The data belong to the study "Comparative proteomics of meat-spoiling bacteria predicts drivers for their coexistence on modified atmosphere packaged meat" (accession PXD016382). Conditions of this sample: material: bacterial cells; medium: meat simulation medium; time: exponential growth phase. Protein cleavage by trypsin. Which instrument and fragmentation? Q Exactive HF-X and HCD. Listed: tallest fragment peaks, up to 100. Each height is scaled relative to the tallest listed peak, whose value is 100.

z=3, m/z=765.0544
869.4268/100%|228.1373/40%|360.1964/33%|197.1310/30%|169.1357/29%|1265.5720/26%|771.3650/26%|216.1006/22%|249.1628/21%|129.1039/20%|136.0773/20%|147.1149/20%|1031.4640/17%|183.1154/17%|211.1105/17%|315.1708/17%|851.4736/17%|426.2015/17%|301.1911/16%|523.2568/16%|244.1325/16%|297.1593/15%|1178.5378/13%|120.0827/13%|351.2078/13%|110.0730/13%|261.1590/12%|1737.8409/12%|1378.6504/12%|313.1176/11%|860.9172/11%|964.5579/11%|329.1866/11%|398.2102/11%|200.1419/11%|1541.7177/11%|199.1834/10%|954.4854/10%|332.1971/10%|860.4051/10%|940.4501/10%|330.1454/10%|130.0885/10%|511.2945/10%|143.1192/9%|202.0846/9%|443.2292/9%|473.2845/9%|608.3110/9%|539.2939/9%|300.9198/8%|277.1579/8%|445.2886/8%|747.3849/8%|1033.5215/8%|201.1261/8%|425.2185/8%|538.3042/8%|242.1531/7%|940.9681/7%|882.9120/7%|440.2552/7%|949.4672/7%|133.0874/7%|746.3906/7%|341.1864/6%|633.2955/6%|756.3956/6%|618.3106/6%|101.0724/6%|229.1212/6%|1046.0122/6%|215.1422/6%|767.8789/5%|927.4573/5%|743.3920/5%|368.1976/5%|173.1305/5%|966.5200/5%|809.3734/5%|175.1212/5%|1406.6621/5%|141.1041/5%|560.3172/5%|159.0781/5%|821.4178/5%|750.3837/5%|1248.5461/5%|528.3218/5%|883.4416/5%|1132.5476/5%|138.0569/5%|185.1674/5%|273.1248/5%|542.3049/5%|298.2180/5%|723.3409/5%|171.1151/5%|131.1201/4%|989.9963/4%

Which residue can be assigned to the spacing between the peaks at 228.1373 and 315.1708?
The two peaks differ by 87.0335; this matches serine (S), residue mass 87.0320.

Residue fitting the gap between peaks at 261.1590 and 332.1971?
Delta = 71.0381; match: alanine (A) (residue mass 71.0371).

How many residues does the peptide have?
21 residues.

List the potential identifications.
* LNSAGIPVYLSFGNHDFEANK, probability 99%

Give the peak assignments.
Imm-H at 110.0730 | Imm-F at 120.0827 | y1-18 at 129.1039 | y1-17 at 130.0885 | Imm-Y at 136.0773 | int GI-28 at 143.1192 | y1 at 147.1149 | int SA at 159.0781 | int PV-28 at 169.1357 | int GI at 171.1151 | int LS-28 at 173.1305 | int LS-18 at 183.1154 | int PV at 197.1310 | a2 at 200.1419 | int LS at 201.1261 | int NS at 202.0846 | b2-17 at 211.1105 | int SAG at 216.1006 | b2 at 228.1373 | int AGI at 242.1531 | y2-17 at 244.1325 | int YL-28 at 249.1628 | y2 at 261.1590 | int NSA at 273.1248 | int YL at 277.1579 | b3-18 at 297.1593 | b3 at 315.1708 | int SAGI at 329.1866 | int NSAG at 330.1454 | y3 at 332.1971 | int PVY at 360.1964 | b4-18 at 368.1976 | b5-18 at 425.2185 | b5-17 at 426.2015 | b5 at 443.2292 | int IPVY at 473.2845 | b6-18 at 538.3042 | b6-17 at 539.2939 | int PVYLS at 560.3172 | y5 at 608.3110 | y11^2 at 633.2955 | y6 at 723.3409 | y13^2 at 771.3650 | y7 at 860.4051 | y15-17^2 at 860.9172 | y15^2 at 869.4268 | y17^2 at 954.4854 | y18^2 at 989.9963 | y9 at 1031.4640 | y19^2 at 1033.5215 | y10 at 1178.5378 | y11-17 at 1248.5461 | y11 at 1265.5720 | y12 at 1378.6504 | y13 at 1541.7177 | y15 at 1737.8409

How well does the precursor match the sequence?
Expected m/z 765.0464; deviation +10.4 ppm.